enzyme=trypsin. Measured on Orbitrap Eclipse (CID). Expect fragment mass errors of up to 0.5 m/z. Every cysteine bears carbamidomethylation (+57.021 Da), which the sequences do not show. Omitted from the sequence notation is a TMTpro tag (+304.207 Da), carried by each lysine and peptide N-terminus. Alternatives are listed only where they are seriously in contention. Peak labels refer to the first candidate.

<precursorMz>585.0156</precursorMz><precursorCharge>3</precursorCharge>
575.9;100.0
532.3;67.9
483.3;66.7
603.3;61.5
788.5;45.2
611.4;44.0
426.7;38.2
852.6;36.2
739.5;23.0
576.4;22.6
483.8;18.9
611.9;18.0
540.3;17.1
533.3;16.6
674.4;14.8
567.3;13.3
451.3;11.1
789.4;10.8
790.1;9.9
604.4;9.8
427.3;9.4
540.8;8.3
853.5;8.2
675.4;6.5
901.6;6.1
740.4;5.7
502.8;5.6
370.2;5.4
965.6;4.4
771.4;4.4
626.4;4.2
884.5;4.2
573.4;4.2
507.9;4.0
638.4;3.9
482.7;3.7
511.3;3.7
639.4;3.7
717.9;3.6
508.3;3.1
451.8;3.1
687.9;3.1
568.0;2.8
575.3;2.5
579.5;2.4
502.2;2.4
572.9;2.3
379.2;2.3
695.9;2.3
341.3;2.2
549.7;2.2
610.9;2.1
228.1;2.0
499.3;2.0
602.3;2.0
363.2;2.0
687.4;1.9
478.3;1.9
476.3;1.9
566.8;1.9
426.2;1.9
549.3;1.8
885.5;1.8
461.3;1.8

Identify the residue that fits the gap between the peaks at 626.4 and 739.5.
The gap amounts to 113.1; the matching residue is leucine or isoleucine (L/I) at residue mass 113.1.

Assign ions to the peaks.
b8^2 575.9
y4 532.3
b6^2 483.3
y5 603.3
y7 788.5
b9^2 611.4
b5 852.6
b4 739.5
b7^2 540.3
y4 13C 533.3
y6 674.4
b8-H2O^2 or b8-NH3^2 567.3
y8^2 451.3
y7 13C 789.4
b12^2 790.1
y5 13C 604.4
b5 13C 853.5
y6 13C 675.4
y8 901.6
b4 13C 740.4
b6 965.6
b3 626.4
y8-NH3 884.5
y9^2 507.9
y8-NH3 13C 885.5

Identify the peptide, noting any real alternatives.
- YSAILINAAPLFR, 0.99

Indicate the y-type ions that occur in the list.
y4, y5, y6, y7, y8 and y9.

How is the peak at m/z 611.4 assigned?
m/z: 611.4 | Ion: b9^2 | Description: the first 9 residues (YSAILINAA), charge 2+

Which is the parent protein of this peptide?
Transcriptional regulator, TetR family (KY5_4496c, A0A291QDF3), residues 96 to 108.

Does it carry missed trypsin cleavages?
No.